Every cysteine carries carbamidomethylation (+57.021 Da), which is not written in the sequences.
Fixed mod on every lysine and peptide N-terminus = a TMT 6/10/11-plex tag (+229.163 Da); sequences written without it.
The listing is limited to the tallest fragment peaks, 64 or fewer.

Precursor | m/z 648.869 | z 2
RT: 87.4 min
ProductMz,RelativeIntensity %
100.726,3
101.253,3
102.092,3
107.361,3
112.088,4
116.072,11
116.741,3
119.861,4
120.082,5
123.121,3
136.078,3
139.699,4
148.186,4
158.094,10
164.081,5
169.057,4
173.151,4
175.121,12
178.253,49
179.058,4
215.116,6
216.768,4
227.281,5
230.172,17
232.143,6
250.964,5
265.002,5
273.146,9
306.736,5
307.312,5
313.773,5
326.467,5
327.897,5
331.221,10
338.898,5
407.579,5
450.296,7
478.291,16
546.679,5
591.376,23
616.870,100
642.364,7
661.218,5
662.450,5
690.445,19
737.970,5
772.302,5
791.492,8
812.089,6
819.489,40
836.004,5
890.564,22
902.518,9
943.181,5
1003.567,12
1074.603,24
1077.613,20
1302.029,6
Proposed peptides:
  TFLVEVM[Oxidation]GR, probability 99%
Elemental formula: C55[13C]4H98N13[15N]O16S; Matched intensity: 51%; Bond coverage: 7 of 8; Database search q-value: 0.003; Measured neutral mass: 1295.723 Da; Residues whose order the peaks leave open: V6-M7
Peak annotations: R-NH3 immonium (112.09); F immonium (120.08); y1-NH3 (158.09); y1 (175.12); y2-NH3 (215.12); whole tag (230.17); y2 (232.14); b1 (331.22); a2 (450.30); b2 (478.29); b3 (591.38); prec-CH4SO++ (616.87); y6-CH4SO (642.36); a4 (662.45); b4 (690.45); a5 (791.49); b5 (819.49); y8-CH4SO (902.52)

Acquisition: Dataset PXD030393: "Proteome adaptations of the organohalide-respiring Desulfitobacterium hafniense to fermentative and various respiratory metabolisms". Source species: Desulfitobacterium hafniense DCB-2. Experimental condition: strain: DCB-2; material: cells; extract: OFF-Gel peptide fraction; fraction: 08. Digestion: trypsin. Which instrument and fragmentation? Orbitrap Fusion Lumos and HCD.